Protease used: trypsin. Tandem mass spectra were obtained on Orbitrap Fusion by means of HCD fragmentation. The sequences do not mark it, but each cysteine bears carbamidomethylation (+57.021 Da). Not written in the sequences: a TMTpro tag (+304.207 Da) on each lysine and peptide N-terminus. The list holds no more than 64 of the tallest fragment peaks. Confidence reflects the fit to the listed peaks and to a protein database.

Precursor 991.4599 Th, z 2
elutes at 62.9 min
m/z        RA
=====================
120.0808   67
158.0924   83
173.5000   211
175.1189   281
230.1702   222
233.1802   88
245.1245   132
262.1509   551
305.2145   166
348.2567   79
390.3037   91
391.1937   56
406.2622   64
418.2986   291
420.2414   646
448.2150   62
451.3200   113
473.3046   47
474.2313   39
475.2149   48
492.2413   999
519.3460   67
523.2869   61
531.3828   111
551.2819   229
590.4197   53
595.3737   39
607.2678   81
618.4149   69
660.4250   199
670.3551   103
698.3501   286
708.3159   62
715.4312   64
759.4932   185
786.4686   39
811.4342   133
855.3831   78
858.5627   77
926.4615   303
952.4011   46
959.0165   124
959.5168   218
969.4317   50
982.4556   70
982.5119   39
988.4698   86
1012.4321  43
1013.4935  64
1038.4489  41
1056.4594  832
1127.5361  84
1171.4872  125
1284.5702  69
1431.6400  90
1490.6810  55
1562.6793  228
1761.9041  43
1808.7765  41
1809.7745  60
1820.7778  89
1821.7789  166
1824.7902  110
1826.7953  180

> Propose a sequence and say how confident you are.
DMFLDSNFTDTESR [confident]

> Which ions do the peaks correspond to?
imm. F (120.08), y1-NH3 (158.09), y1 (175.12), y2-NH3 (245.12), y2 (262.15), tag ion (305.21), y3 (391.19), b1 (420.24), y4-H2O (474.23), y4-NH3 (475.21), y4 (492.24), a2 (523.29), b2 (551.28), y5 (607.27), a3 (670.36), b3 (698.35), y6 (708.32), b4 (811.43), y7 (855.38), b5 (926.46), y8-NH3 (952.40), y8 (969.43), precursor-H2O^2+ (982.46), b6 (1013.49), y9-H2O (1038.45), y9 (1056.46), b7 (1127.54), y10 (1171.49), y11 (1284.57), y12 (1431.64), b10 (1490.68), y13 (1562.68)